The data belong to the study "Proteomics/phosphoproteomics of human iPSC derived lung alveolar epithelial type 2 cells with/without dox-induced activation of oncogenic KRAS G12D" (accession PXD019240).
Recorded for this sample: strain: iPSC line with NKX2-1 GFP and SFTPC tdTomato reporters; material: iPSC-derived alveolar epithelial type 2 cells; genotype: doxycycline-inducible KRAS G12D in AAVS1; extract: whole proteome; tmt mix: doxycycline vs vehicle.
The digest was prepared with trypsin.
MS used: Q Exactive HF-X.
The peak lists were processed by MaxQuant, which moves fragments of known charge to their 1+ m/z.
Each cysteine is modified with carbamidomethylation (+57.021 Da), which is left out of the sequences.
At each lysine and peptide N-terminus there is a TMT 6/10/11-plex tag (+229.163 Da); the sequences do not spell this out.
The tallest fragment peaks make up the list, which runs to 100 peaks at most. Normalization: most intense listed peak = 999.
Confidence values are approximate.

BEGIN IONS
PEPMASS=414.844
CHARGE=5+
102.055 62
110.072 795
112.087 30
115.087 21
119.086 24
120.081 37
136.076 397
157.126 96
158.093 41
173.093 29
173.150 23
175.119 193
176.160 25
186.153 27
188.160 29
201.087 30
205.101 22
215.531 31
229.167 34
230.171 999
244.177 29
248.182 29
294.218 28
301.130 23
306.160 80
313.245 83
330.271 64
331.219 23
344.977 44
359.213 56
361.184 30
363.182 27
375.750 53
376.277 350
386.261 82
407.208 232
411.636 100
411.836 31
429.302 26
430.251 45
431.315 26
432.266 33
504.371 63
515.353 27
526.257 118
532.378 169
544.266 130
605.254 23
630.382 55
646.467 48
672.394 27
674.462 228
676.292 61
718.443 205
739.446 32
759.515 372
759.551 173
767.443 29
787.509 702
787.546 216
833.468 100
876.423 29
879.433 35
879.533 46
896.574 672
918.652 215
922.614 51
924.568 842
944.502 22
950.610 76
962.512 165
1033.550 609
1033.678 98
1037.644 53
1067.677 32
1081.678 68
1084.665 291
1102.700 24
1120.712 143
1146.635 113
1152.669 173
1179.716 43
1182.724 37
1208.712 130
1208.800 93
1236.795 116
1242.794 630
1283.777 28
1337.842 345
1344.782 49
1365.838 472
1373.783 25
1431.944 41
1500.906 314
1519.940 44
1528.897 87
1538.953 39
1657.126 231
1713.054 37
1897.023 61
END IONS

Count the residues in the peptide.
Length: 12 residues.

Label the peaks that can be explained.
y(1) +K: 376.277
y(2) +R: 532.378
y(4) +AD: 718.443
y(5) +D: 833.468
y(6) +E: 962.512
y(7) +A: 1033.550
y(8) +I: 1146.635
b(1) +E: 359.213
b(2) +A: 430.251
b(3) +K: 787.509
b(4) +H: 924.568
b(5) +I: 1037.644
y(2)-NH3: 515.353
y(3)-NH3: 630.382
y(6)-H2O: 944.502
a(1): 331.219
a(3): 759.515
a(4): 896.574
imm(E): 102.055
imm(H): 110.072
imm(R-NH3): 112.087
whole tag: 230.171

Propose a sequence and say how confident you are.
EAKHIAEDADRK [near certain, 99%]

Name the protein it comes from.
Tropomyosin alpha-1 chain (TPM1, P09493), residues 150 to 161.

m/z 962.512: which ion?
You are looking at y(6) at m/z 962.512, which corresponds to the last 6 residues (EDADRK), charge 1+.

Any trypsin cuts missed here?
n = 2; after K3 and R11.

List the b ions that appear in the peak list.
b1, b2, b3, b4 and b5.